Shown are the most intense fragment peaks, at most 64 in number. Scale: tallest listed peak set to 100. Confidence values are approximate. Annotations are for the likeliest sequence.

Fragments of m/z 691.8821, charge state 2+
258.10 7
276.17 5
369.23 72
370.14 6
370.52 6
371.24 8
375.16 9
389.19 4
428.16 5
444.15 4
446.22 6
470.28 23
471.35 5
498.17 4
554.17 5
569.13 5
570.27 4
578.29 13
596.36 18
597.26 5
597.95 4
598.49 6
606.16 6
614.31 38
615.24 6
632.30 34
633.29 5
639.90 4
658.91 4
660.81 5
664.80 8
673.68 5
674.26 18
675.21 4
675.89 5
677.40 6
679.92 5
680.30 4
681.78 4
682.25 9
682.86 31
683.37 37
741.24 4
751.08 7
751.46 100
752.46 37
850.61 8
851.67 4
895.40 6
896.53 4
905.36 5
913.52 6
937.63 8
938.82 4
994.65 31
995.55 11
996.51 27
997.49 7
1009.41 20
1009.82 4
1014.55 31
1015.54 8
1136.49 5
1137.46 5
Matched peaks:
751.46 y7
369.23 y3
614.31 b7-H2O
683.37 precursor-H2O^2+
752.46 y7 isotope
632.30 b7
1014.55 b11
994.65 y10
996.51 b11-H2O
470.28 y4
995.55 y10 isotope
371.24 b4-H2O
1015.54 b11 isotope
850.61 y8
937.63 y9
997.49 b11-H2O isotope
258.10 b3-H2O
615.24 b7-H2O isotope
370.14 y3 isotope
895.40 b10-H2O
446.22 b5
913.52 b10
276.17 b3
633.29 b7 isotope
471.35 y4 isotope
428.16 b5-H2O
851.67 y8 isotope
389.19 b4
938.82 y9 isotope
597.95 y12^2+
Leading candidate: STSIGSVPLATPPR (very strong)
Formula: C60H103N17O20
Monoisotopic mass: 1381.7565 Da
Precursor error: -5.0 ppm
Organism: Prymnesium parvum
Residues the ladder does not order: S1-T2, P8-A10, P12-R14

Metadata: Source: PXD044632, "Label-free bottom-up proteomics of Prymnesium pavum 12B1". Sample: Prymnesium parvum. Sample details: strain: 12B1; material: lyophilized cell pellet; extract: tryptic peptides (urea/SDS lysate). Proteolysis: trypsin. Recorded with CID fragmentation (instrument: Orbitrap Fusion). Fragments were measured at unit resolution, so match them within 0.5 m/z.